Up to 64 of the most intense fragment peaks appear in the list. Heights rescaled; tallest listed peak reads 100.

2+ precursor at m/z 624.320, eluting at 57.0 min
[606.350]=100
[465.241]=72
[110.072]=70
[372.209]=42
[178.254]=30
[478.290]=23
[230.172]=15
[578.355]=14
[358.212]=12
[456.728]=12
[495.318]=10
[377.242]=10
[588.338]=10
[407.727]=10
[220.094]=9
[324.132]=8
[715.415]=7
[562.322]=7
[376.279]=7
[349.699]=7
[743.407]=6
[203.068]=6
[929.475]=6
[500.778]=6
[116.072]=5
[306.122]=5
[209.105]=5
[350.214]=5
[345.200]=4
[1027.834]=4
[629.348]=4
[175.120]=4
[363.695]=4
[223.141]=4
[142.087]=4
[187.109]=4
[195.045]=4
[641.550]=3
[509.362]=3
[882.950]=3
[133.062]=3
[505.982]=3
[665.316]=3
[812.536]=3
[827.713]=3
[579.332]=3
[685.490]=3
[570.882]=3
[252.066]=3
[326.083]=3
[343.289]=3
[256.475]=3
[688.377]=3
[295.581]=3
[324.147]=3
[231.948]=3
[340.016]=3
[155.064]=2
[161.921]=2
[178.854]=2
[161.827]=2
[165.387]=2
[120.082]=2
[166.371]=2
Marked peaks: [(110.07, "immonium H"), (120.08, "immonium F"), (133.06, "y1"), (187.11, "int VS"), (203.07, "y2-NH3"), (209.11, "int HA"), (220.09, "y2"), (230.17, "tag ion"), (324.13, "int HAD"), (363.70, "b4-NH3 2+"), (372.21, "b4 2+"), (377.24, "b1"), (407.73, "b5 2+"), (456.73, "b6-NH3 2+"), (465.24, "b6 2+"), (478.29, "b2"), (578.36, "a3"), (588.34, "b3-H2O"), (606.35, "b3"), (715.42, "a4"), (743.41, "b4"), (929.48, "b6")]
Top hit: (tmt)-FTQHADVSN, probability 99%
Mods: a TMT 6/10/11-plex tag on the N-terminus
Theoretical neutral mass: 1246.6145 Da
Backbone bonds with an ion: 8 of 8
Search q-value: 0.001
Species: Desulfitobacterium hafniense
Observed mass: 1246.625 Da
Peptide ends: one end was not made by the enzyme
Stretches of unproven order: none

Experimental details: Species: Desulfitobacterium hafniense DCB-2. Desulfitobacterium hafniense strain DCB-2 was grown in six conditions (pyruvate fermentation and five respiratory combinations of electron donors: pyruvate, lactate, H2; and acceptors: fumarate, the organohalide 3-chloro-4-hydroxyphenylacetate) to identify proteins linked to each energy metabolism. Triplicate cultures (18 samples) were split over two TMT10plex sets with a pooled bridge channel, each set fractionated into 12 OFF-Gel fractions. The sample: strain: DCB-2; material: cells; extract: OFF-Gel peptide fraction; fraction: 04. Digested with trypsin. Acquisition: HCD on Orbitrap Fusion Lumos.